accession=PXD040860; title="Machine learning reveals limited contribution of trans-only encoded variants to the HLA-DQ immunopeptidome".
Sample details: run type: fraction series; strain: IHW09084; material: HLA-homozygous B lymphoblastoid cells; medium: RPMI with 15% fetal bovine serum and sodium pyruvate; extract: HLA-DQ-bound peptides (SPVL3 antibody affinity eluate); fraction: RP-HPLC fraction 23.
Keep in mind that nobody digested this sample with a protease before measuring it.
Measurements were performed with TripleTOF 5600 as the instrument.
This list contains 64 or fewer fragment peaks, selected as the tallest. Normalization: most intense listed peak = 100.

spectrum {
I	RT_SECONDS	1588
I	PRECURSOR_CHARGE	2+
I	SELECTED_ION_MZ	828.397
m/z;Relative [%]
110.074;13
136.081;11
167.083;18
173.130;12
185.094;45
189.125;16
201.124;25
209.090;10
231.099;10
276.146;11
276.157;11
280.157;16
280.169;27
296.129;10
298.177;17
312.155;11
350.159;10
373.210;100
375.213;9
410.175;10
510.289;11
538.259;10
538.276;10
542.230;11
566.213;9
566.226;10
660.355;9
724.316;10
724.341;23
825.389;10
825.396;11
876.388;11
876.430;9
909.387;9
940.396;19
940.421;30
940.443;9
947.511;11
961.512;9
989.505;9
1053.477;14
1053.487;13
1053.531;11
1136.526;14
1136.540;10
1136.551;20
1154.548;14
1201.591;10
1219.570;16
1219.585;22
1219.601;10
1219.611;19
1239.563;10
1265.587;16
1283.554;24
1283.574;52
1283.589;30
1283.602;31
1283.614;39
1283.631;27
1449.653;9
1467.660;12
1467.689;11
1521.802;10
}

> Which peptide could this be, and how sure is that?
KM(ox)VYWTDITEPSIG (almost certain, 99%)

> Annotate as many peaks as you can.
y4 373.210 | b10 1283.602 | b7 940.421 | int. PSI-H2O 280.169 | b5 724.341 | int. PSI 298.177 | b10-H2O 1265.587 | y2 189.125 | b9 1154.548 | b8 1053.487 | b6 825.396 | y3 276.157 | b12 1467.689 | int. YWTD 566.226 | b10-CH4SO 1219.601 | b9-H2O 1136.540 | int. M(ox)VY 410.175 | b4 538.276 | b12-H2O 1449.653 | b7-CH4SO 876.430 | b3 375.213 | b5-CH4SO 660.355

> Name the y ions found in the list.
y2, y3 and y4.

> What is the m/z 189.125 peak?
The ion y2 accounts for m/z 189.125: the last 2 residues (IG), charge 1+.

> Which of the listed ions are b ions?
b3, b4, b5, b6, b7, b8, b9, b10 and b12.

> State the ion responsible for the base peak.
Ion y4 is the peak at m/z 373.210: the last 4 residues (PSIG), charge 1+.